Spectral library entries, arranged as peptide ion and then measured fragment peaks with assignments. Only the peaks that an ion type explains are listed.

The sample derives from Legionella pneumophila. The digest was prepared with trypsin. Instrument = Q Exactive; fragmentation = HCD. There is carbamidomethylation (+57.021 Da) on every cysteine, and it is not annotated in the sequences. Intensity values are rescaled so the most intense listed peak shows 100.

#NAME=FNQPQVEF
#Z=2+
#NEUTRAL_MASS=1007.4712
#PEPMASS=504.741
                m/z  relative abundance          Annotation
            101.071                  20               Imm-Q
            102.055                  28               Imm-E
            120.081                 100               Imm-F
            166.086                  87                  y1
            245.092                   3              b2-NH3
            262.118                  16                  b2
            277.118                  51              y2-H2O
            295.129                   4                  y2
            325.187                  22             int PQV
            354.177                   3             int QPQ
            357.177                   2             int QVE
            373.150                   7              b3-NH3
            390.177                  26                  b3
            454.230                  13            int PQVE
            470.204                   3              b4-NH3
            487.231                   4                  b4
            598.261                   5              b5-NH3
            615.289                  14                  b5
            696.345                   2              b6-H2O
            697.328                   5              b6-NH3
            714.357                  10                  b6
            843.400                   3                  b7
Posterior probability: 90%

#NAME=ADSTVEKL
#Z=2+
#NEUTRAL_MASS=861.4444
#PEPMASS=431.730
                m/z  relative abundance          Annotation
            102.055                   4               Imm-E
            132.102                  20                  y1
            159.077                  83                  a2
            169.061                   4              b2-H2O
            187.071                 100                  b2
            243.171                   8              y2-NH3
            256.093                  11              b3-H2O
            260.197                  80                  y2
            270.145                  21         int STV-H2O
            274.103                   8                  b3
            288.155                   6             int STV
            329.692                  10           y6-H2O 2+
            330.166                   5             int TVE
            357.140                  15              b4-H2O
            357.213                   9             int VEK
            371.229                  28              y3-H2O
            387.205                   7           y7-H2O 2+
            389.239                  39                  y3
            403.182                   3            int DSTV
            417.198                  15            int STVE
            458.261                  11            int TVEK
            488.308                  51                  y4
            571.345                   4              y5-H2O
            589.356                  25                  y5
            658.378                   9              y6-H2O
            676.388                  58                  y6
            773.405                  13              y7-H2O
            791.415                  22                  y7
Posterior probability: 99%

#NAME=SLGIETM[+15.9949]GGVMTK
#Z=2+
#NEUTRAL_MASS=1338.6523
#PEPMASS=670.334
                m/z  relative abundance          Annotation
            129.102                  10              y1-H2O
            130.086                   6              y1-NH3
            143.118                  36           int LG-CO
            147.113                   7                  y1
            171.113                  26              int LG
            173.129                 100                  a2
            201.124                  42                  b2
            248.161                   9                  y2
            258.145                  61                  b3
            379.201                   9                  y3
            500.273                   5                  b5
            592.314                  27                  y6
            675.349                   8            y7-CH4SO
            739.349                  10                  y7
            776.396                   9            y8-CH4SO
            840.396                  27                  y8
            905.441                  23            y9-CH4SO
            951.427                  21              y9-H2O
            969.438                  43                  y9
           1075.549                   9           y11-CH4SO
           1082.523                   6                 y10
           1139.541                  37                 y11
Posterior probability: 99%